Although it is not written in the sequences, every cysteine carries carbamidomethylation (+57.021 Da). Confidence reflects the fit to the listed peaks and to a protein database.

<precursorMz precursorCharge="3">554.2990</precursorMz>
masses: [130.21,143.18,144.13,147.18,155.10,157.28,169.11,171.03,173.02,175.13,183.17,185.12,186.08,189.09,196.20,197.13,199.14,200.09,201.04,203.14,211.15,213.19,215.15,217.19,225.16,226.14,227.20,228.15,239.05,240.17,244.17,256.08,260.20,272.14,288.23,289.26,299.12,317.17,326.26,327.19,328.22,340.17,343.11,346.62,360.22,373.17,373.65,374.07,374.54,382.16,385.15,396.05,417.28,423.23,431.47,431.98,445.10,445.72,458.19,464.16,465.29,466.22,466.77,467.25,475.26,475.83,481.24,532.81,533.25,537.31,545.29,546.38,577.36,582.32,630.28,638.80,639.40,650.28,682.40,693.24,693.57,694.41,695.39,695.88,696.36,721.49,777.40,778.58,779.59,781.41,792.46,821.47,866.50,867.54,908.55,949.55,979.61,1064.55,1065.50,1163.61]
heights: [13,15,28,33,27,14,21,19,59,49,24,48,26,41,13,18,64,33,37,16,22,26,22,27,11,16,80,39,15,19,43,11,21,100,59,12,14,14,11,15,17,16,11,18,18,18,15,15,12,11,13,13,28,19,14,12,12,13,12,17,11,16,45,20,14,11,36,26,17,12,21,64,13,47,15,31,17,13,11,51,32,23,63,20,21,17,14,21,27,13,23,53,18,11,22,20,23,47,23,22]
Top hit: DGVLLVDQKFEEIR (prob. 99%)
Mods: none
Formula: C74H121N19O24
Monoisotopic mass: 1659.8832 Da
Error: -4.8 ppm
Matched intensity: 34%
Cleavages seen: 12 of 13
Protein: Nicotinamide phosphoribosyltransferase (AB1Y20_012636, A0AB34IL64)
Position in protein: 461-474
Organism: Prymnesium parvum
Neutral mass: 1659.875 Da
Order taken from the database: D1-G2
Labelled peaks: 155.10 -> b2-H2O, 173.02 -> b2, 175.13 -> y1, 244.17 -> a3, 272.14 -> b3, 288.23 -> y2, 385.15 -> b4, 417.28 -> y3, 475.26 -> y7^2, 532.81 -> y8^2, 546.38 -> y4, 582.32 -> y9^2, 638.80 -> y10^2, 693.24 -> y5, 695.39 -> y11^2, 821.47 -> y6, 949.55 -> y7, 1064.55 -> y8, 1065.50 -> y8+i, 1163.61 -> y9

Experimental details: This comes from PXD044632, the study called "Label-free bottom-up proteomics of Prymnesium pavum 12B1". The sample under study is from Prymnesium parvum. Conditions of this sample: strain: 12B1; material: lyophilized cell pellet; extract: tryptic peptides (urea/SDS lysate). The digesting enzyme was trypsin. The instrument was Orbitrap Fusion, and the fragmentation method was HCD. MS2 resolution: low (0.5 m/z tolerance).